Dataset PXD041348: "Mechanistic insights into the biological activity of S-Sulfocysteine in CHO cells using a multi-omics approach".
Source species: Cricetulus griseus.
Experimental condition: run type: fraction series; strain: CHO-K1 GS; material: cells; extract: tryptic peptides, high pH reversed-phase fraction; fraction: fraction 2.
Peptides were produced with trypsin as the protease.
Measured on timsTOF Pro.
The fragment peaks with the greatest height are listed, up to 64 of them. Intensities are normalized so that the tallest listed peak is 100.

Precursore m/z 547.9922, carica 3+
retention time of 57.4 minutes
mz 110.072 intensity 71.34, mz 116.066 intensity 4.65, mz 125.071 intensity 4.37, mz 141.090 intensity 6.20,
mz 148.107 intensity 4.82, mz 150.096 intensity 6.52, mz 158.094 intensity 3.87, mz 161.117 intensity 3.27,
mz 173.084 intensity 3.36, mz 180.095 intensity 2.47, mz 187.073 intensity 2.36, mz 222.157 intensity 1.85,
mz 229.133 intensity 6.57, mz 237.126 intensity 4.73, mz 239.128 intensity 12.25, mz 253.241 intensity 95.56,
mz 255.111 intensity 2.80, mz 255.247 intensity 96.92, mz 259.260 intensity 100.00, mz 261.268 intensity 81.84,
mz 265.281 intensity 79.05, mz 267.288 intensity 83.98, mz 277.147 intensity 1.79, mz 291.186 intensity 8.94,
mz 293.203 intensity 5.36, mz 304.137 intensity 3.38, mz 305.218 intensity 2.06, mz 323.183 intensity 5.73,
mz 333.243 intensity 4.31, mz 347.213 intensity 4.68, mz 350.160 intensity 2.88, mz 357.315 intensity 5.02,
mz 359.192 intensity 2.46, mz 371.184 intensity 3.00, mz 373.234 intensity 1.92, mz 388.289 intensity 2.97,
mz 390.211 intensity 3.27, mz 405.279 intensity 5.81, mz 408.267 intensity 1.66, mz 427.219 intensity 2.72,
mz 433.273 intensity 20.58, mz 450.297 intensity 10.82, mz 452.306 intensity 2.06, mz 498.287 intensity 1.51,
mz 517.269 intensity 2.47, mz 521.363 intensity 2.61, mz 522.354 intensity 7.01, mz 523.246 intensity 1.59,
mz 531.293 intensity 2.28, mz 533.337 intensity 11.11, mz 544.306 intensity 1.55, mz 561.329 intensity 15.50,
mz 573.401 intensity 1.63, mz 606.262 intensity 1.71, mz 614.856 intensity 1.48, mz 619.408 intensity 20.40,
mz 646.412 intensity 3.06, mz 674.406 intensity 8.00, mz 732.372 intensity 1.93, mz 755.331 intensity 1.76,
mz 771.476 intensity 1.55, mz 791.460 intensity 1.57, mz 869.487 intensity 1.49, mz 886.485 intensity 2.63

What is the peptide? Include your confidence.
(tmtpro)-QQLPDHPAK(tmtpro)
Conf.: confident, 99%

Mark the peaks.
ion	m/z
y2 +AK(tmtpro)	522.354
y3 +P	619.408
b1 +(tmtpro)-Q	433.273
b2 +Q	561.329
b3 +L	674.406
b4 +P	771.476
b5 +D	886.485
b2-17	544.306
a1	405.279
a2	533.337
a3	646.412
imm. H	110.072

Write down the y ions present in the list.
y2 and y3.

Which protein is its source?
Nucleolar protein 1 (Nop2, G3GUM9), residues 739 to 747.

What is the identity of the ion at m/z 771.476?
The signal at m/z 771.476 is annotated b4: the first 4 residues (QQLP), charge 1+.

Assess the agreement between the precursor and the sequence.
The mass error is +3.2 ppm, as the calculated m/z is 547.9905.